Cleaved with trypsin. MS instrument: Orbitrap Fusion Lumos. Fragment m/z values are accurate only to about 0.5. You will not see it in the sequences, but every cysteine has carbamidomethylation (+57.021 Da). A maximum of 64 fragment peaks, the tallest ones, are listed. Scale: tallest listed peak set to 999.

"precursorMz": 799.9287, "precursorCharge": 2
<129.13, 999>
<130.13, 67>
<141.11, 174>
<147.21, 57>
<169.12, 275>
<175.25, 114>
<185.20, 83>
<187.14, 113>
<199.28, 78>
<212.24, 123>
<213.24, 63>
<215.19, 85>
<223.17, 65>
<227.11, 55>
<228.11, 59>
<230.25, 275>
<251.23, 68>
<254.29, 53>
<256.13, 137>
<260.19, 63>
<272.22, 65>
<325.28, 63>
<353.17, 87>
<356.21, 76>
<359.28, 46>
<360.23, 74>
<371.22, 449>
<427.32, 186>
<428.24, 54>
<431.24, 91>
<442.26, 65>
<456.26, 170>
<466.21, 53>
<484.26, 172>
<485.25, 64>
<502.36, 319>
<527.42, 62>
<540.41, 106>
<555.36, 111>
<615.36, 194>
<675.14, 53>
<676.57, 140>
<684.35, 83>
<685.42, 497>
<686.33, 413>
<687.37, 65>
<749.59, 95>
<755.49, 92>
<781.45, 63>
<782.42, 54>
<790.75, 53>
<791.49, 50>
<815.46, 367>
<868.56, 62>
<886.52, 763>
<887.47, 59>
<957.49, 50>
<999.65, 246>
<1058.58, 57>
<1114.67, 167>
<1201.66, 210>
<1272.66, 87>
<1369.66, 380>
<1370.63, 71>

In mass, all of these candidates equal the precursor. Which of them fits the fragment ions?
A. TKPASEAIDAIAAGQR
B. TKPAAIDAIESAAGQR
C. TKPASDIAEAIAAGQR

Which one? C, TKPASDIAEAIAAGQR.

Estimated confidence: very strong
Annotation: 886.52 = y9, 685.42 = y14²⁺ or a7, 1369.66 = y14, 815.46 = y8, 502.36 = y5, 230.25 = b2, 999.65 = y10, 1201.66 = y12, 615.36 = y6, 484.26 = y5-H2O, 1114.67 = y11, 676.57 = y14-H2O²⁺, 212.24 = b2-H2O, 175.25 = y1, 749.59 = y15²⁺, 431.24 = y4, 1272.66 = y13, 360.23 = y3, 1370.63 = y14 13C, 868.56 = y9-H2O, 887.47 = y9 13C